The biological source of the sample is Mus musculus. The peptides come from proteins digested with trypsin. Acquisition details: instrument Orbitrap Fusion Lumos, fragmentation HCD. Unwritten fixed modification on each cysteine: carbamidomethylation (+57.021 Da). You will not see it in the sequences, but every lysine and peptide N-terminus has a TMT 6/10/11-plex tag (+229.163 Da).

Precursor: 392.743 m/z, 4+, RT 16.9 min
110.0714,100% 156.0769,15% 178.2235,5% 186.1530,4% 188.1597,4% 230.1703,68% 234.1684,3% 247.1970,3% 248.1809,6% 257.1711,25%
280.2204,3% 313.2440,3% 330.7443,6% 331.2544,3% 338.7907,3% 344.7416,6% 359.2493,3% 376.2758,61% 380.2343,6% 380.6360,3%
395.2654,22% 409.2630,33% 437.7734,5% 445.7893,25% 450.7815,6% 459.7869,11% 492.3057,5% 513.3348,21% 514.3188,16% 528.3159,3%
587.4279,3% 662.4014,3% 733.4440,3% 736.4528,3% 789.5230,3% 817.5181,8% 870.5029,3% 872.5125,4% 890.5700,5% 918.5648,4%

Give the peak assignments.
110.0714	imm. H
230.1703	intact tag
257.1711	y2 2+
344.7416	b2 2+
359.2493	y1-NH3
376.2758	y1
409.2630	b3 2+
450.7815	b4-H2O 2+
459.7869	b4 2+
513.3348	y2
528.3159	b5 2+
587.4279	b1
789.5230	a3
817.5181	b3
890.5700	a4
918.5648	b4

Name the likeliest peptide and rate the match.
KTETHHK 0.99

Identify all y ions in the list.
y1 and y2.

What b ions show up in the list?
b1, b2, b3, b4 and b5.